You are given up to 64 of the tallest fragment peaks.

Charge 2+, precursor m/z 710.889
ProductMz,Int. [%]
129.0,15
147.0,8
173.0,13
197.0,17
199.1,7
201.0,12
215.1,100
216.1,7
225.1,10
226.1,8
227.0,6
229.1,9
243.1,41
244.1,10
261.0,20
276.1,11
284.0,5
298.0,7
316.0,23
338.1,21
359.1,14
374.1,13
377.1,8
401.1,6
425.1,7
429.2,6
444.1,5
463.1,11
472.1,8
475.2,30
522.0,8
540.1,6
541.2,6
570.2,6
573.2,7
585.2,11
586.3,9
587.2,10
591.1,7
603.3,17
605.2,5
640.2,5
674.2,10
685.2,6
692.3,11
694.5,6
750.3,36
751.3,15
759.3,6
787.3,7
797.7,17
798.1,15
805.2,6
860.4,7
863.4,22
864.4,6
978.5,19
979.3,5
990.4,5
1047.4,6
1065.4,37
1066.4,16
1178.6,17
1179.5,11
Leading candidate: EILSDIFQTLNK
ID confidence: 0.99
Close rivals: none in contention
Mods: none
Intensity explained: 57%
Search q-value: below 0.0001
Measured neutral mass: 1419.763 Da
Order not fixed by the main ion series: E1-I2
Fragment matches: 147.0 y1 +K; 261.0 y2 +N; 374.1 y3 +L; 475.2 y4 +T; 603.3 y5 +Q; 750.3 y6 +F; 863.4 y7 +I; 978.5 y8 +D; 1065.4 y9 +S; 1178.6 y10 +L; 129.0 y1-H2O; 585.2 y5-H2O; 225.1 b2-H2O; 338.1 b3-H2O; 425.1 b4-H2O; 540.1 b5-H2O; 215.1 a2; 243.1 b2 or y2-H2O; 751.3 y6 isotope; 864.4 y7 isotope; 979.3 y8 isotope; 1066.4 y9 isotope; 1179.5 y10 isotope

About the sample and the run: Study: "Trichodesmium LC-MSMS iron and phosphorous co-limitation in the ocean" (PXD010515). Organism(s): Trichodesmium erythraeum IMS101. The sample: strain: IMS101. Enzyme used for proteolysis: trypsin. Measurements were performed with Orbitrap Fusion as the instrument. Fragment m/z values are accurate only to about 0.5.